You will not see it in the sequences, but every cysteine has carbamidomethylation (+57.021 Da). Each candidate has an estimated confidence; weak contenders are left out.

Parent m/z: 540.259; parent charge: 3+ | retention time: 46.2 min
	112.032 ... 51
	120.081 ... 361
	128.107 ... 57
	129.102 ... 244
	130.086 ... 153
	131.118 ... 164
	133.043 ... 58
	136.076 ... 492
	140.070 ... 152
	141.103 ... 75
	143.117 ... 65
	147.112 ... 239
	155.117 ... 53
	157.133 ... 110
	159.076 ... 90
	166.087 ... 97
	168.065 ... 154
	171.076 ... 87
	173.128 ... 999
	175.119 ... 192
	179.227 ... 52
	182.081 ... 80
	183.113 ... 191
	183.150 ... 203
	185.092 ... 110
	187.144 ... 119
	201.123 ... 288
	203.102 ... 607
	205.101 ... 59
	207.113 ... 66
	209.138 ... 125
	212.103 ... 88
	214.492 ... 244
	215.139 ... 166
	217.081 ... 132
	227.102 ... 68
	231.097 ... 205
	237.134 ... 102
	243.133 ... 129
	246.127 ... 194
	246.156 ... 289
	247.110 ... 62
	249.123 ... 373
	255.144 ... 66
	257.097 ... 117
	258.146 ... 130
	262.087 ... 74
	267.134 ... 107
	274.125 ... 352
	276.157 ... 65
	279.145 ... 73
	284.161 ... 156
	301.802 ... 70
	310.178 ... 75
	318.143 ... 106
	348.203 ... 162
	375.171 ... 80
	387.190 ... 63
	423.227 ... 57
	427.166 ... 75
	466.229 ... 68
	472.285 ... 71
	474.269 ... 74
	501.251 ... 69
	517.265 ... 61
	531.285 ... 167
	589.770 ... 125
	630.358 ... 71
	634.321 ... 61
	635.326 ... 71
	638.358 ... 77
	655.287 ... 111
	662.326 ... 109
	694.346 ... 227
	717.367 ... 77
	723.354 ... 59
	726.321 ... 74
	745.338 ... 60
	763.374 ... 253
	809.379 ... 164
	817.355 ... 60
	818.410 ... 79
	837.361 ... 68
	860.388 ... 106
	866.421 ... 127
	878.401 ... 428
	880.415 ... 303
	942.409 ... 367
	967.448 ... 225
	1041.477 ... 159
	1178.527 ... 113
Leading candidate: TEPIHVSEFSSEEK, 0.99
Modified residues: none
Theoretical neutral mass: 1617.7522 Da
Explained intensity: 23%
Cleavages seen: 8 of 13
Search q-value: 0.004
From protein: Interphotoreceptor matrix proteoglycan 1 (Impg1, Q8R1W8)
Location: 225-238
Neutral mass: 1617.755 Da
Order not shown by the fragments: T1-E2, P3-I4, S7-E8, F9-S11
Interpreted peaks: 147.112 (y1 +K); 276.157 (y2 +E); 203.102 (y3^2 +E); 726.321 (y6 +FSS); 942.409 (y8 +SE); 1041.477 (y9 +V); 1178.527 (y10 +H); 589.770 (y10^2); 231.097 (b2 +TE); 129.102 (y1-H2O); 130.086 (y1-NH3); 258.146 (y2-H2O); 387.190 (y3-H2O); 837.361 (y7-H2O); 423.227 (b4-H2O); 348.203 (int PIH); 120.081 (imm F)

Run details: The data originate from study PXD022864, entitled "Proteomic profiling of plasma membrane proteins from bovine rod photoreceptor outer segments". Organisms in this study: Bos taurus and Mus musculus. Sample details: material: retina serial section; section number: 4. Digestion of the proteins employed trypsin. Instrument: Q Exactive HF; fragmentation: HCD.